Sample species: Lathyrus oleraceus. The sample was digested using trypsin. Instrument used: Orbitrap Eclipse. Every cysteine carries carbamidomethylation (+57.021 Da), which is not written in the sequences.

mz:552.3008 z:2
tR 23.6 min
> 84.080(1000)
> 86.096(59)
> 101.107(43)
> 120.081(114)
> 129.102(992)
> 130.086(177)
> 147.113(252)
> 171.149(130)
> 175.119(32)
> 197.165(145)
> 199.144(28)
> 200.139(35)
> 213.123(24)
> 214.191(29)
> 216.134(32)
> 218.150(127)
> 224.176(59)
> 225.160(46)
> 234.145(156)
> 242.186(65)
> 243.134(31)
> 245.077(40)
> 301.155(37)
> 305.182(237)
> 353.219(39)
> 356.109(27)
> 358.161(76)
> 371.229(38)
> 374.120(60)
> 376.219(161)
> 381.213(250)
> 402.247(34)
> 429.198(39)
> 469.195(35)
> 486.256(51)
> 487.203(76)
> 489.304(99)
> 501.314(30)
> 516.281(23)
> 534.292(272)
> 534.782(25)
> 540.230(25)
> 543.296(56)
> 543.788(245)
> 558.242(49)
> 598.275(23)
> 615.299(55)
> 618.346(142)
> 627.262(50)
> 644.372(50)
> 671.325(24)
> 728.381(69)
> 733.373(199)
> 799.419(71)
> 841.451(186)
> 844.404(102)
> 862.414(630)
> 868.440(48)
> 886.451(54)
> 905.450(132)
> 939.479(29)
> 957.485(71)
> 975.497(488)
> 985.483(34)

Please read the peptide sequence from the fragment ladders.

The 2+ precursor ion, m/z 552.3008, has neutral mass 1102.587 Da.

The y series is read from the C-terminus and starts from water plus a proton (19.018):
y1 147.113: +128.095 = K
y2 218.150: +71.037 = A
y3 305.182: +87.032 = S
y4 376.219: +71.037 = A
y5 489.304: +113.085 = L/I
y6 618.346: +129.042 = E
y7 733.373: +115.027 = D
y8 862.414: +129.041 = E
y9 975.497: +113.083 = L/I
Final y -> MH+: 128.10 = K

b ions in order from the N-terminus, measured from a proton (1.007):
b2 242.186: +241.179 = maybe K + L/I; order not shown
b3 371.229: +129.043 = E
b4 486.256: +115.027 = D
b5 615.299: +129.043 = E
b6 728.381: +113.082 = L/I
b7 799.419: +71.038 = A
b8 886.451: +87.032 = S
b9 957.485: +71.034 = A
From the final b ion to the whole peptide (MH+ minus water): 128.10 = K

The spectrum is assigned to KLEDELASAK, calculated mass 1102.587 Da. The steps do not tell L from I, so the letters chosen there are not shown by the ladders.

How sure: 99%
Identified fragments:
* 84.08 = imm K-NH3
* 86.10 = imm L/I
* 101.11 = a1+
* 129.10 = y1-H2O+
* 130.09 = y1-NH3+
* 147.11 = y1+
* 200.14 = y2-H2O+
* 214.19 = a2+
* 218.15 = y2+
* 224.18 = b2-H2O+
* 225.16 = b2-NH3+
* 242.19 = b2+
* 243.13 = internal LE
* 245.08 = internal ED
* 305.18 = y3+
* 353.22 = b3-H2O+
* 356.11 = internal EDE-H2O
* 358.16 = internal LED
* 371.23 = b3+
* 374.12 = internal EDE
* 376.22 = y4+
* 429.20 = internal DELA
* 486.26 = b4+
* 487.20 = internal LEDE
* 489.30 = y5+
* 543.30 = parent-H2O++
* 543.79 = parent-NH3++
* 598.28 = b5-NH3+
* 615.30 = b5+
* 618.35 = y6+
* 728.38 = b6+
* 733.37 = y7+
* 799.42 = b7+
* 844.40 = y8-H2O+
* 862.41 = y8+
* 868.44 = b8-H2O+
* 886.45 = b8+
* 939.48 = b9-H2O+
* 957.49 = b9+
* 975.50 = y9+